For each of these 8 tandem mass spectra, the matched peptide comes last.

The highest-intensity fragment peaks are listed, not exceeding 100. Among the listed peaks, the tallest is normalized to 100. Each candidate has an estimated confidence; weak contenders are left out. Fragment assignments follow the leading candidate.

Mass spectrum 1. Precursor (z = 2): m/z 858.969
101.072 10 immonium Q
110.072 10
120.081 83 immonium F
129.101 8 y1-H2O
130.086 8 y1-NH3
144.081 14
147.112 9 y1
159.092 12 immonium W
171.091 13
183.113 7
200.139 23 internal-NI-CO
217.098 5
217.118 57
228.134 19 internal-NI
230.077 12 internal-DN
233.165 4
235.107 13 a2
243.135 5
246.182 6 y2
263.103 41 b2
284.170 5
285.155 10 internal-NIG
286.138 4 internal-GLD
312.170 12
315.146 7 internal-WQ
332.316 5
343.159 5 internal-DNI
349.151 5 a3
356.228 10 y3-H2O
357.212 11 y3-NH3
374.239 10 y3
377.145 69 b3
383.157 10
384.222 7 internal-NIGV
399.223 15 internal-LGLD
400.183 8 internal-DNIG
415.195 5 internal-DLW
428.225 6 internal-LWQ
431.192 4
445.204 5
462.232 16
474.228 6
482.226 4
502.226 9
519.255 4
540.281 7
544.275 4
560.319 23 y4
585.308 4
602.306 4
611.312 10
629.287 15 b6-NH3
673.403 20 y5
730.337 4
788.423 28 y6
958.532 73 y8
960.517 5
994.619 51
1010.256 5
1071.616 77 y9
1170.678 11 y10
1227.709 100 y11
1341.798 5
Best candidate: FDNIGVLGLDLWQVK (confidence 0.99)
Backbone bonds with an ion: 12 of 14
Protein's organism: Danio rerio

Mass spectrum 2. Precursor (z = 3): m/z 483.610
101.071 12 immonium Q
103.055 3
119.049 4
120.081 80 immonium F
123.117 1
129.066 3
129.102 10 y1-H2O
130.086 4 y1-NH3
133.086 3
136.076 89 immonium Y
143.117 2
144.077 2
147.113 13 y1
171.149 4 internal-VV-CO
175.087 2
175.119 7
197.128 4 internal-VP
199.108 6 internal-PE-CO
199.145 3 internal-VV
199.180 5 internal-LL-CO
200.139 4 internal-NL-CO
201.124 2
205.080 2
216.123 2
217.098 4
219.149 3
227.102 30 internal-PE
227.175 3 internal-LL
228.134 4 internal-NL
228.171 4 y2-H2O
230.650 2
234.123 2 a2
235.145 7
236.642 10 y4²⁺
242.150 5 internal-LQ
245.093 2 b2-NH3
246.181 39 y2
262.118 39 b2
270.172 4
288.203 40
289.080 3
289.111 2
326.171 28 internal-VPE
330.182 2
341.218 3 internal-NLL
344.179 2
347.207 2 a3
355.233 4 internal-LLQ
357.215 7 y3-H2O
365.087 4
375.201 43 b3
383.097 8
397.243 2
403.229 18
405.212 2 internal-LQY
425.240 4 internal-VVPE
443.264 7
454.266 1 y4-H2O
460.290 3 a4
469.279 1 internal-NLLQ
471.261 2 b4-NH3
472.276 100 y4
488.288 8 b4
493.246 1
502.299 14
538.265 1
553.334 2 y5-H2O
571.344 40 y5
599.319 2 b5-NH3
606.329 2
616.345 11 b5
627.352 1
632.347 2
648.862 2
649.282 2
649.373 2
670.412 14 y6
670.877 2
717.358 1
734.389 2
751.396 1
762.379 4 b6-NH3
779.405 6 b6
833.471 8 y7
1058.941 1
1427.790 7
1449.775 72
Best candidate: FNLLQYVVPEVK (confidence 0.99)
Backbone bonds with an ion: 9 of 11

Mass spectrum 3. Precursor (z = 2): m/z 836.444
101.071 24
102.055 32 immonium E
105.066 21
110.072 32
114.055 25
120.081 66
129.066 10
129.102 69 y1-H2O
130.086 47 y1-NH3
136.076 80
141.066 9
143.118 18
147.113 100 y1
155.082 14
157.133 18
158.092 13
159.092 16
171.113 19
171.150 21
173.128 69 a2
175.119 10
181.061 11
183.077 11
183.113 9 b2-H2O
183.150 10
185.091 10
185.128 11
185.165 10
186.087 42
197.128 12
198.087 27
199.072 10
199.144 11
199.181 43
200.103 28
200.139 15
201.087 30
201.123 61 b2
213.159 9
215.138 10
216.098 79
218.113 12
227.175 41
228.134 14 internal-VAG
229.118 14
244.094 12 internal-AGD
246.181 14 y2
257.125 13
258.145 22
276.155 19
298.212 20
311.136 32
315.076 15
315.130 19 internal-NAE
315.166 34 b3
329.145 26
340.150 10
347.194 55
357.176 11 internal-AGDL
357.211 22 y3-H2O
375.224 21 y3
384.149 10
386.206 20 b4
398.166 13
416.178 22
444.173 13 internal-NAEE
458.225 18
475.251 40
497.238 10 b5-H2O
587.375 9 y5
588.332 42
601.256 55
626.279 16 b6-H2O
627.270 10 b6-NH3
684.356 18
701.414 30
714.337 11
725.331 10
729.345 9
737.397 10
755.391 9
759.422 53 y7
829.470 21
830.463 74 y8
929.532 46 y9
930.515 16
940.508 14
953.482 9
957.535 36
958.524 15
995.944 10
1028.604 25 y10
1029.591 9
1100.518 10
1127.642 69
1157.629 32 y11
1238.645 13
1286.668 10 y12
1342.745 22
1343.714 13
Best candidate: SINAEEVVAGDLVEVK (confidence 0.99)
Backbone bonds with an ion: 12 of 15
Protein's organism: Danio rerio

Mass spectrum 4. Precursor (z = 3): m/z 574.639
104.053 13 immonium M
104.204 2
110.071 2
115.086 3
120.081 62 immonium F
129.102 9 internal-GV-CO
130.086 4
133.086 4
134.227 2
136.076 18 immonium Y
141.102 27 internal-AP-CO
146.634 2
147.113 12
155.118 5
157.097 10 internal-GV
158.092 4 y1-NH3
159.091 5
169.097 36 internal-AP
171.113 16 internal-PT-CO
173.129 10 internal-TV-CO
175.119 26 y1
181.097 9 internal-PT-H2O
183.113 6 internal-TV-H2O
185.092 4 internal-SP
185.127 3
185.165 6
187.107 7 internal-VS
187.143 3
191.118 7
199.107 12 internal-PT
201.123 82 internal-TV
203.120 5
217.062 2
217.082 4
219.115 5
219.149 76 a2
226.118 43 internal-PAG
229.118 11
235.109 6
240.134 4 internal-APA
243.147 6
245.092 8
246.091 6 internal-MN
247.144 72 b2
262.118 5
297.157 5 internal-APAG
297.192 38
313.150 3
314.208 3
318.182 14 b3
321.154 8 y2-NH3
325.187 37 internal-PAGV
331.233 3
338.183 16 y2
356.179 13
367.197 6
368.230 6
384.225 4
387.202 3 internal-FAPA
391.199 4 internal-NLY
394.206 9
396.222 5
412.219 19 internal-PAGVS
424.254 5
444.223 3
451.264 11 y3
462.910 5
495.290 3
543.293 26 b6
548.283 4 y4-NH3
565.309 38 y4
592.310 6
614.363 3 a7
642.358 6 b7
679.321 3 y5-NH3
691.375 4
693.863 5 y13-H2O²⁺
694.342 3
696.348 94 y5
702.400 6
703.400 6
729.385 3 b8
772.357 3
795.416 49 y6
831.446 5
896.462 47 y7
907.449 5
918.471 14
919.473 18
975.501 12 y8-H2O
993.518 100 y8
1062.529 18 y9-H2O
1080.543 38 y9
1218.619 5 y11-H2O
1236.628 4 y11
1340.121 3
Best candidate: VFAPAGVSPTVMNLYR (confidence 0.99)
Backbone bonds with an ion: 13 of 15

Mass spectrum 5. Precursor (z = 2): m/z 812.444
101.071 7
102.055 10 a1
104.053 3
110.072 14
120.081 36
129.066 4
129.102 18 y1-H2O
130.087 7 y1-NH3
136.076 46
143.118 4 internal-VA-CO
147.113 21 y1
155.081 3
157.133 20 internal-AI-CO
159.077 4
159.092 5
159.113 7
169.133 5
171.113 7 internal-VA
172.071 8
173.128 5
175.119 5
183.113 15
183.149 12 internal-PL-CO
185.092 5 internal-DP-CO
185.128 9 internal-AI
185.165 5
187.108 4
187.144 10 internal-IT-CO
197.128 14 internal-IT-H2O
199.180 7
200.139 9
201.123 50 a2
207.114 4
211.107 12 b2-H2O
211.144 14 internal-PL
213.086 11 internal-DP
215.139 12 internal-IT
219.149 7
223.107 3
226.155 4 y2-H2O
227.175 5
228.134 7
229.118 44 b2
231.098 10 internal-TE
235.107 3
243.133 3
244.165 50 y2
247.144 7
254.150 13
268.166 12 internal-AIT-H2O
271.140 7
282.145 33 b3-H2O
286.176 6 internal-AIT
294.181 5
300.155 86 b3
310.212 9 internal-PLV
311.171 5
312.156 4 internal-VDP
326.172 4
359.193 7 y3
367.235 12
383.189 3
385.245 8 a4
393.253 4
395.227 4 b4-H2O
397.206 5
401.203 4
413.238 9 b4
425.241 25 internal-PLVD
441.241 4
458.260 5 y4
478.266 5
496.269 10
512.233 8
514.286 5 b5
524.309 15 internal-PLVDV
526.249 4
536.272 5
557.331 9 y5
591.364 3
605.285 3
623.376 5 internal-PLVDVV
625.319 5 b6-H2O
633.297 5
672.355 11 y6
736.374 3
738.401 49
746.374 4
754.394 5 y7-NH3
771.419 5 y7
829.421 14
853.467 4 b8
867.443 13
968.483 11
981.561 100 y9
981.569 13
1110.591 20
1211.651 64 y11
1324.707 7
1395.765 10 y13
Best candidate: EVAITEPLVDVVDPK (confidence 0.99)
Backbone bonds with an ion: 12 of 14
Protein's organism: Danio rerio

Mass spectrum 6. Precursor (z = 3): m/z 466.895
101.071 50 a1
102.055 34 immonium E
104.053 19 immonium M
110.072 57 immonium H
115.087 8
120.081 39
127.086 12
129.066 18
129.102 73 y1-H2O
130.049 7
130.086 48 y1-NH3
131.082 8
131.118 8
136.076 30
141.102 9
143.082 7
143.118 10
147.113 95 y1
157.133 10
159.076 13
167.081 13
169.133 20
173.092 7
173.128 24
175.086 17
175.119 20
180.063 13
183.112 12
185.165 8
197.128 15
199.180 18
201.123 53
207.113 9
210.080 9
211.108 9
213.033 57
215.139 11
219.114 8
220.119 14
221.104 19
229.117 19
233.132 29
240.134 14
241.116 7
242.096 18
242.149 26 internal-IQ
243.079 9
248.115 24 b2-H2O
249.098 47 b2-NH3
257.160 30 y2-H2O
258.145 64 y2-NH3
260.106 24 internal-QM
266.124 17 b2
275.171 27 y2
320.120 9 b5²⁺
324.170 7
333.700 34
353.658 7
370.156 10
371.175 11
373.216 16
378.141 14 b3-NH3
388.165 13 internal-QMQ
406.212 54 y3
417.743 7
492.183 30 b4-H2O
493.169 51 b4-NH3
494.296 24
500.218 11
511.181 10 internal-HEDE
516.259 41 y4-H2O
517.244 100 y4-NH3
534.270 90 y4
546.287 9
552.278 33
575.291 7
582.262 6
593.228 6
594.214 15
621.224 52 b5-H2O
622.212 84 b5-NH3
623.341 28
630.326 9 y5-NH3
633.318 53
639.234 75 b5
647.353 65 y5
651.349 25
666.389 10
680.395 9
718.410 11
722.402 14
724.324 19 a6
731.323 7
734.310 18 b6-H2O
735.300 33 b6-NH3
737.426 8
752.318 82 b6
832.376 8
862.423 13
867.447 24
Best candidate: QHEDELIQMQK (confidence 0.99)
Backbone bonds with an ion: 7 of 10
Protein's organism: Danio rerio

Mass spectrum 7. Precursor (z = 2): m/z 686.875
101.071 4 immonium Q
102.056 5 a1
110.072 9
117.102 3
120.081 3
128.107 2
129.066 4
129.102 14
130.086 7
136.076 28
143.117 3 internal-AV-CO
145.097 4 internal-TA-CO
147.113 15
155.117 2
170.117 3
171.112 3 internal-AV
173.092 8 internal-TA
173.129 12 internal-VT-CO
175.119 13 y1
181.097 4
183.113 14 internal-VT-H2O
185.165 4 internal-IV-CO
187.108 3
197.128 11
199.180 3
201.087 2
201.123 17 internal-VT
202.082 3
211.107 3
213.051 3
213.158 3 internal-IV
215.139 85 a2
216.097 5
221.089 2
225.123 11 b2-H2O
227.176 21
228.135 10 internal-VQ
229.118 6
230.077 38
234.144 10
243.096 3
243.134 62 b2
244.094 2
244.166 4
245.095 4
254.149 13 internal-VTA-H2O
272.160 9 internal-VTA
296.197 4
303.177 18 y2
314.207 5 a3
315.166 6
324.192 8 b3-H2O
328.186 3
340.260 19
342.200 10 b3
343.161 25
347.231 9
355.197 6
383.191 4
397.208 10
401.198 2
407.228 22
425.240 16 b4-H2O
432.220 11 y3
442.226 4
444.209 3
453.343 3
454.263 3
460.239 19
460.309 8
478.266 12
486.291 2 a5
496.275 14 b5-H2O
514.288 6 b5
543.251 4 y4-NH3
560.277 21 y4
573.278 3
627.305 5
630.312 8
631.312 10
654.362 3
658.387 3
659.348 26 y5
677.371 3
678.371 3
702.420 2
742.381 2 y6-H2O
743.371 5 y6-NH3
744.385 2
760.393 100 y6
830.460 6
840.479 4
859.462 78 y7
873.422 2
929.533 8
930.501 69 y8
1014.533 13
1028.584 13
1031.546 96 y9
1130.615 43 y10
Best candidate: EIVTAVTVQEQR (confidence 0.99)
Backbone bonds with an ion: 10 of 11
Protein's organism: Danio rerio

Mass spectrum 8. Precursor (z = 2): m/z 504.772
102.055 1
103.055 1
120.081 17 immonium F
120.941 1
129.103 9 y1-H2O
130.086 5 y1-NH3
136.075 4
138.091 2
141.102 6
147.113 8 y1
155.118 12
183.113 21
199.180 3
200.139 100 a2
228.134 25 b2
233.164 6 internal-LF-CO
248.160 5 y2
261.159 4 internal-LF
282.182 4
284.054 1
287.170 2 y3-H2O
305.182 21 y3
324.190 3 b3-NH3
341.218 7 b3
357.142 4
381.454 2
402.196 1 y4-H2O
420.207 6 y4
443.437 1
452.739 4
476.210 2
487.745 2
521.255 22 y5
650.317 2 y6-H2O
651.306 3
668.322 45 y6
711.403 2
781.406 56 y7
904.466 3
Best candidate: NLLFTDGTK (confidence 0.99)
Backbone bonds with an ion: 7 of 8
Protein's organism: Danio rerio

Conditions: Sample origin: Danio rerio. Proteins were digested with trypsin. The mass spectrometer used for acquisition was Q Exactive. Processing: isotope clusters collapsed and converted to charge 1; other peaks left as measured.